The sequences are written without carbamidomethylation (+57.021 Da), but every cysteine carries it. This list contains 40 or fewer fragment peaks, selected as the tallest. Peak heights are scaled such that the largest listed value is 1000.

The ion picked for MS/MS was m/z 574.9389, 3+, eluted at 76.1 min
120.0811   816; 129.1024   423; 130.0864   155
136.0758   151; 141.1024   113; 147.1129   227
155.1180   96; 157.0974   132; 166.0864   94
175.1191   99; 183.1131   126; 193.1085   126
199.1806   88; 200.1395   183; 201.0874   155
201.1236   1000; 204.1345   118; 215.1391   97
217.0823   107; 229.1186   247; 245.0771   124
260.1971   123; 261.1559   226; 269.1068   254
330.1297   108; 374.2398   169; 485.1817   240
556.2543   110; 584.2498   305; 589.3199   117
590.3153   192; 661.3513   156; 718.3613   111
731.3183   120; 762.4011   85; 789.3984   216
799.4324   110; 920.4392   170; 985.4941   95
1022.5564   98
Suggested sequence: HMTDVFETTASELGGK - very high, 99%
Calculated monoisotopic mass: 1721.7931 Da
Explained intensity: 47%
Bond coverage: 11 of 15
Precursor neutral mass: 1721.795 Da
Order not shown by the fragments: H1-M2, T3-D4, E7-T8, S11-E12
Fragment annotation: imm(F) (120.0811), y1-H2O (129.1024), y1-NH3 (130.0864), y1 (147.1129), y2 (204.1345), y3 (261.1559), b2 (269.1068), y4 (374.2398), b4 (485.1817), a5 (556.2543), b5 (584.2498), y6 (590.3153), y7 (661.3513), b6 (731.3183), y8 (762.4011)
Further peaks fit a co-eluting peptide: DIMAEAEELK (2+), giving b2 (229.1186), y2 (260.1971), y5 (589.3199), y6 (718.3613), y7 (789.3984), y8 (920.4392)

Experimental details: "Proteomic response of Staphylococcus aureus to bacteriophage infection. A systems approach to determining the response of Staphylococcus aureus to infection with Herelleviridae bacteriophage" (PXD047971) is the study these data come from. Sample organism: Staphylococcus aureus. Recorded for this sample: strain: SA191REV (sequence type 239); material: cells; medium: LB. Enzymatic digestion was performed using trypsin. What were the spectra measured on? Q Exactive HF.